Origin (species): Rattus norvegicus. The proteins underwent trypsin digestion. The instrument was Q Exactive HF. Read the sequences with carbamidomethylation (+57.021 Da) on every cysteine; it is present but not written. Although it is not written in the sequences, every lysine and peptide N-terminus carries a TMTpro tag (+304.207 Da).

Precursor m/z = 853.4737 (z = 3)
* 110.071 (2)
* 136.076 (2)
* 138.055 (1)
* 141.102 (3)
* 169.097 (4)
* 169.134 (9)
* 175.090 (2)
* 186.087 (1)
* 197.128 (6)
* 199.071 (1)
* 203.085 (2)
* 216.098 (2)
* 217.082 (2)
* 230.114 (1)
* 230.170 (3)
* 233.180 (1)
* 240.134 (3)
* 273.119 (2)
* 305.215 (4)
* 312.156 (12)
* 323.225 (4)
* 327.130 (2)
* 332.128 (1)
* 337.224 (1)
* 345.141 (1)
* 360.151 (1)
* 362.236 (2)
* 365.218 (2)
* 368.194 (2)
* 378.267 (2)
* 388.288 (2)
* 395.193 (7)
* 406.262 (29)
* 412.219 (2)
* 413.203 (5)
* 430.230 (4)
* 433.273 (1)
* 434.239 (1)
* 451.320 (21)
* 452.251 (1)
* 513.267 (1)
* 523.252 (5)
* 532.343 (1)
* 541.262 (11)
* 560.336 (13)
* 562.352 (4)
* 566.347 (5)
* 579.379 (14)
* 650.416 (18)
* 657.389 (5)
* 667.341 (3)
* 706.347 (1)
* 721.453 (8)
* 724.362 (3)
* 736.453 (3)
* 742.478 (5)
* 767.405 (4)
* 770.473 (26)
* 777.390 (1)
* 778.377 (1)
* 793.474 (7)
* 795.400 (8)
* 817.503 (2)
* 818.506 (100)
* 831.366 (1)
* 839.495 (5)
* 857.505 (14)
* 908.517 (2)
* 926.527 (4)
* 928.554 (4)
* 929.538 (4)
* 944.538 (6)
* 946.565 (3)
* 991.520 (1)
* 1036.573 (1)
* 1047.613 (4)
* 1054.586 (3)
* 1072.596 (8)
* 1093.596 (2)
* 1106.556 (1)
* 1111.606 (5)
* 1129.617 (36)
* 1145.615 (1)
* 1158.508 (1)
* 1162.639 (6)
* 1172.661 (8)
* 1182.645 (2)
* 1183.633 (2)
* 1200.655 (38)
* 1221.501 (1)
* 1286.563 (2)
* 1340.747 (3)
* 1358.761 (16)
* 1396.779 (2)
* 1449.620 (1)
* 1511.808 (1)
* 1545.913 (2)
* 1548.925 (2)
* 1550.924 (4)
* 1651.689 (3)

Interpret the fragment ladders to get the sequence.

The neutral mass is 2557.399 Da for the 3+ precursor at m/z 853.4737.

y ladder (C-terminus first), start = water + proton (19.018):
y1 451.320: +432.302 = K(+304.21)
y2 579.379: +128.059 = Q
y3 650.416: +71.037 = A
y4 721.453: +71.037 = A
y5 818.506: +97.053 = P
y6 946.565: +128.059 = Q
y7 1047.613: +101.048 = T
y8 1162.639: +115.026 = D
y10 1358.761: +196.122 = a gap (could be P + V, in either order)
Intact peptide (MH+) less the final y ion: 1199.65 = an open gap

We read the b series from the N-terminus, starting from a proton (1.007):
b1 406.262: +405.255 = T with the terminal +304.21
b3 560.336: +154.074 = a gap (could be G + P, in either order)
b4 657.389: +97.053 = P
b5 770.473: +113.084 = L/I
b6 857.505: +87.032 = S
b7 944.538: +87.033 = S
b8 1072.596: +128.058 = Q
b9 1129.617: +57.021 = G
b10 1200.655: +71.038 = A
b12 1396.779: +196.124 = a gap (could be P + V, in either order)
b13 1511.808: +115.029 = D

Partial sequence: T(154.074 Da)PLSSQGA(196.124 Da)DTQPAAQK. Leu and Ile weigh the same, so both are written L.

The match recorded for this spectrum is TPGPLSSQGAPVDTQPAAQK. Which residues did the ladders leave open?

PG accounts for the 154.074 gap (calc. 154.074).
PV accounts for the 196.124 gap (calc. 196.121).
The whole peptide comes to 2557.400 Da, against 2557.399 measured.

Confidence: 99%
Fragment ions: 141.102 internal-AP-CO, 169.097 internal-AP, 169.134 internal-PV-CO, 186.087 internal-QG, 197.128 internal-PV, 199.071 internal-DT-H2O, 216.098 internal-SQ, 217.082 internal-DT, 230.114 internal-TQ, 240.134 internal-PAA, 273.119 internal-SQG, 305.215 whole tag, 312.156 internal-PVD, 327.130 internal-DTQ-H2O, 345.141 internal-DTQ, 360.151 internal-SSQG, 365.218 internal-PGPL, 368.194 internal-QPAA, 378.267 a(1), 406.262 b(1), 413.203 internal-PVDT, 451.320 y(1), 452.251 internal-PGPLS, 513.267 internal-PLSSQ, 532.343 a(3), 541.262 internal-PVDTQ, 560.336 b(3), 562.352 y(2)-NH3, 579.379 y(2), 650.416 y(3), 657.389 b(4), 721.453 y(4), 742.478 a(5), 770.473 b(5), 818.506 y(5), 839.495 b(6)-H2O, 857.505 b(6), 926.527 b(7)-H2O, 929.538 y(6)-NH3, 944.538 b(7), 946.565 y(6), 1047.613 y(7), 1054.586 b(8)-H2O, 1072.596 b(8), 1111.606 b(9)-H2O, 1129.617 b(9), 1145.615 y(8)-NH3, 1162.639 y(8), 1172.661 a(10), 1182.645 b(10)-H2O, 1183.633 b(10)-NH3, 1200.655 b(10), 1340.747 y(10)-H2O, 1358.761 y(10), 1396.779 b(12), 1511.808 b(13)